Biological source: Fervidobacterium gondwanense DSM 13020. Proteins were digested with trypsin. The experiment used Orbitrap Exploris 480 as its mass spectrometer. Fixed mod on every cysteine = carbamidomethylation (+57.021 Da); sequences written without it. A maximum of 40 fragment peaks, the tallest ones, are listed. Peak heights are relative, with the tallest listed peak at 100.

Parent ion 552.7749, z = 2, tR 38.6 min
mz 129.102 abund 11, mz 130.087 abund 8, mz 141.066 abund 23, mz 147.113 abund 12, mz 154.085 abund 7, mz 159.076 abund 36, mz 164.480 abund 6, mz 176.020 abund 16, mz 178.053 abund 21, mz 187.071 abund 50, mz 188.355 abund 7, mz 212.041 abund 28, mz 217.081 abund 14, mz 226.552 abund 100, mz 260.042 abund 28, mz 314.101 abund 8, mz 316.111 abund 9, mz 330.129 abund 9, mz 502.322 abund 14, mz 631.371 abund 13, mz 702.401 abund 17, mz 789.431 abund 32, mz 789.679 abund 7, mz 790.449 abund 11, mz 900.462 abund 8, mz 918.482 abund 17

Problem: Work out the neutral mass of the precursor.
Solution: 1103.535 Da, from (m/z − 1.00728) × 2.

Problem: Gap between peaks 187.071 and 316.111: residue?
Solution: A difference of 129.040 is observed; it matches glutamate (E), residue mass 129.043.

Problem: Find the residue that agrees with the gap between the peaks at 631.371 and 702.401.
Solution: Spacing 71.030 -> alanine (A), residue mass 71.037.

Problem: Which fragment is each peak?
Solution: y1 +K at 147.113, y4 +ELI at 502.322, y5 +E at 631.371, y6 +A at 702.401, y7 +S at 789.431, y8 +E at 918.482, b2 +AD at 187.071, b3 +E at 316.111, y1-H2O at 129.102, y1-NH3 at 130.087, y8-H2O at 900.462, a2 at 159.076, ES internal at 217.081, AEE internal at 330.129

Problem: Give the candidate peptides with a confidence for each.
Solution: ADESAEELIK
Assignment confidence: 0.99
Runners-up: none

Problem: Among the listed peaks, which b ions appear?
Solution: b2 and b3.

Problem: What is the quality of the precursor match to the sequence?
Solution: The m/z should be 552.7746 in theory, so the error is +0.6 ppm.

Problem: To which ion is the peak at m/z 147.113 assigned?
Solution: mz=147.113; ion=y1; description=the last residue (K), charge 1+